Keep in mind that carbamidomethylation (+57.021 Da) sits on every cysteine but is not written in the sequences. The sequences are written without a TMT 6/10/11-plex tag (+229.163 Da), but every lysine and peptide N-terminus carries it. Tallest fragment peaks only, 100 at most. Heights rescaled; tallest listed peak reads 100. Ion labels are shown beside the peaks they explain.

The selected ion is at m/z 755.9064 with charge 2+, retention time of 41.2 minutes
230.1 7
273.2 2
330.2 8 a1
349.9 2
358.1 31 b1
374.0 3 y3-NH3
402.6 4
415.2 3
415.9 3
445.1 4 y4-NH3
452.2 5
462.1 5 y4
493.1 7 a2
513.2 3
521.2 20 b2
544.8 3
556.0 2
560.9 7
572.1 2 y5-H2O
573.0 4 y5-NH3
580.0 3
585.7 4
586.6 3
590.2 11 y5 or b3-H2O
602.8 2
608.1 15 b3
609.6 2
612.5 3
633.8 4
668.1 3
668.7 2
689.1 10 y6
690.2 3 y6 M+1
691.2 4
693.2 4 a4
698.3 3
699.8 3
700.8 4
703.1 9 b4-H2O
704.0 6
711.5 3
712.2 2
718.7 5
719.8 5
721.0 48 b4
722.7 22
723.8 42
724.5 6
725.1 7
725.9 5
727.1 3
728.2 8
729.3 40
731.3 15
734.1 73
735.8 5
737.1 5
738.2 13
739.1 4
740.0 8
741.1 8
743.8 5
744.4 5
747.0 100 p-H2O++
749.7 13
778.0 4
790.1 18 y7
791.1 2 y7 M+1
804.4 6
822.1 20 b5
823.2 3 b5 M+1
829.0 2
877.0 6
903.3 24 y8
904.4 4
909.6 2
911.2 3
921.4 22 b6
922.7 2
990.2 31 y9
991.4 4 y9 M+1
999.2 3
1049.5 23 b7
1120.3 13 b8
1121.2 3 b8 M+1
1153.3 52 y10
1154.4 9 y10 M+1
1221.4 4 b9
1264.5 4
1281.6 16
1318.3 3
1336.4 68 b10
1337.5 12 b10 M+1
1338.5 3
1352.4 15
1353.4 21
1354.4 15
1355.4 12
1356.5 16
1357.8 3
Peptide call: QYSLTVQATDR
Assignment confidence: 99%
Modified residues: only the fixed ones; Formula: C62[13C]4H108N17[15N]O22; Monoisotopic mass: 1509.7990 Da; Precursor mass error: -0.5 ppm; Explained intensity: 53%; Source protein: Protocadherin Fat 4 (Fat4, Q2PZL6); Order taken from the database: none

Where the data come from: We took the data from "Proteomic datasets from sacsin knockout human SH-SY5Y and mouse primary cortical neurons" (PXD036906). The sample derives from Mus musculus. Digest: trypsin. Fragmentation by CID. The fragment scans are low resolution (about ±0.5 m/z).